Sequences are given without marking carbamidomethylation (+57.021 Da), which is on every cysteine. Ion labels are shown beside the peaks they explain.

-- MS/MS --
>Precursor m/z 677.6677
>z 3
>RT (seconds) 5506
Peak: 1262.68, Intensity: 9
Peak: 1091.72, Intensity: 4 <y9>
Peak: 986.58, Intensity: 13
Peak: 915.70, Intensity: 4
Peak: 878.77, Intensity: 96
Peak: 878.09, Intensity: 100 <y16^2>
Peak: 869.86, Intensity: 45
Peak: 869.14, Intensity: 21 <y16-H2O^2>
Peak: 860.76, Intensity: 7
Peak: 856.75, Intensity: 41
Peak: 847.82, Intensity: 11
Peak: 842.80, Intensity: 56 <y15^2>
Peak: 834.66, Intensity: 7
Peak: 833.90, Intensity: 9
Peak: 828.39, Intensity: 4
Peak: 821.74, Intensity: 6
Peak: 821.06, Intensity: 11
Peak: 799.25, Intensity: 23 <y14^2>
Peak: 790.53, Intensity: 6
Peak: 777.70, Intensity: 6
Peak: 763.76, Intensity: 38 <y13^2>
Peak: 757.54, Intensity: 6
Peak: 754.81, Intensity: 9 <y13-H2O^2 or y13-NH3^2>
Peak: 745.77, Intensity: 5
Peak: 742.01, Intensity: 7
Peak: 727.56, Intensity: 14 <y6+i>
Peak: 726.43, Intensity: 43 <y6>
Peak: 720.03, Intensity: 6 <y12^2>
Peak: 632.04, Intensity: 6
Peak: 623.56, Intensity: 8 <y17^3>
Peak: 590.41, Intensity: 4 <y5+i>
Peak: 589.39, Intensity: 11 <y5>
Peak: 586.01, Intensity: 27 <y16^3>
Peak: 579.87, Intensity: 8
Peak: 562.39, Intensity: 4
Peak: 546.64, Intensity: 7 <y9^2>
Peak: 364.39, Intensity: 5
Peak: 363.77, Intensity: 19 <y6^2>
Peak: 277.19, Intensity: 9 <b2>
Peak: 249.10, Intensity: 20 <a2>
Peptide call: YLASASTMDHAR[Deamidated]HGFLPR (about even, 40%)
Measured neutral mass: 2029.981 Da

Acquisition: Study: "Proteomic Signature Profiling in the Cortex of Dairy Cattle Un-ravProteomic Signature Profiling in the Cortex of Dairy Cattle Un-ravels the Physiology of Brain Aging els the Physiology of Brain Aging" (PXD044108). The analysed material came from Bos taurus. Sample details: material: brain cortex; health: healthy; treatment: adult (7-12 years). The digesting enzyme was trypsin. The instrument in this experiment was LTQ Orbitrap; ions were fragmented by CID. MS2 resolution: low (0.5 m/z tolerance).